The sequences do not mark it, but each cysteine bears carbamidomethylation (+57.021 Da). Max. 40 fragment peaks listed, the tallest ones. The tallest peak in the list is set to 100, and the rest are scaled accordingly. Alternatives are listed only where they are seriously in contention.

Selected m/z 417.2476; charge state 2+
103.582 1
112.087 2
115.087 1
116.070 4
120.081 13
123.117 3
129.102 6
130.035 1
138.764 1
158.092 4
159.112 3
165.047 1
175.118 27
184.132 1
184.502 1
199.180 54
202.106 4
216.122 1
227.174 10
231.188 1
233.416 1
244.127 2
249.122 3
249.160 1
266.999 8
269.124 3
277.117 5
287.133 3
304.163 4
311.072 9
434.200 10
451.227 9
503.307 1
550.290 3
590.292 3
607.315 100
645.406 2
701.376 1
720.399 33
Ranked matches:
- ILGVFER, 99%
Modified residues: none
Share of listed intensity explained: 83%
Bond coverage: 6 of 6
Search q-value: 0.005
Neutral mass: 832.481 Da
Interpreted peaks:
mz,ion
607.315,y5
199.180,a2
720.399,y6
175.118,y1
120.081,Imm-F
434.200,y3-NH3
227.174,b2
451.227,y3
277.117,internal FE
158.092,y1-NH3
304.163,y2
249.122,internal FE-CO
287.133,y2-NH3
550.290,y4
590.292,y5-NH3
112.087,Imm-R-NH3

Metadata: Protease: trypsin. Tandem mass spectra were obtained on Q Exactive. The software merged each recognised isotope cluster into one peak at charge 1.